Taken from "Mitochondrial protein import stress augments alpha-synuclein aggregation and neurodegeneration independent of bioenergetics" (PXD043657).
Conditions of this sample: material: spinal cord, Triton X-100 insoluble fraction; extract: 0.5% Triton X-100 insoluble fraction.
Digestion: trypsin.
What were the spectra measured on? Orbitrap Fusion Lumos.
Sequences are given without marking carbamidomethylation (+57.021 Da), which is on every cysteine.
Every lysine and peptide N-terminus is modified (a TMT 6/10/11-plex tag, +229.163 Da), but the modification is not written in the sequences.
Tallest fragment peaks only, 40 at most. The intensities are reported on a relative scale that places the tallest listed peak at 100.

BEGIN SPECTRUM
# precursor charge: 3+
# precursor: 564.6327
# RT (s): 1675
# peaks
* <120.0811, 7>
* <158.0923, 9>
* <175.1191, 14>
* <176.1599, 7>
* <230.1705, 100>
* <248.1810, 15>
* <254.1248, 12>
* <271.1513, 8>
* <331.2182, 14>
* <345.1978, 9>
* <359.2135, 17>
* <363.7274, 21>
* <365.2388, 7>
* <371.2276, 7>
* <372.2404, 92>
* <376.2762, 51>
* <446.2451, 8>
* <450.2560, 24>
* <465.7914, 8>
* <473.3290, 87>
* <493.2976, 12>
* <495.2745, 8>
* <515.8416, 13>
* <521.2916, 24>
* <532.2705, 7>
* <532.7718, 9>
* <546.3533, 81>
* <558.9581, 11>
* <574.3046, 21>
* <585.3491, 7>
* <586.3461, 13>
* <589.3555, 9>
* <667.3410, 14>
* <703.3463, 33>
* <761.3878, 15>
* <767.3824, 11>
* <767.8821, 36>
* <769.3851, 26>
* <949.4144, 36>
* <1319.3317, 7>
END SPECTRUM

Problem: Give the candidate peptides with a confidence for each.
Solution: ESQEMDNRPK, probability 99%

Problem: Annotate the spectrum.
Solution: 230.1705 [tag ion], 271.1513 [internal NR], 331.2182 [a1], 359.2135 [b1], 363.7274 [y4-17(2+)], 372.2404 [y4(2+)], 376.2762 [y1], 446.2451 [b2], 473.3290 [y2], 495.2745 [y6(2+)], 558.9581 [precursor-17(3+)], 574.3046 [b3], 667.3410 [y9(2+)], 703.3463 [b4], 949.4144 [b6]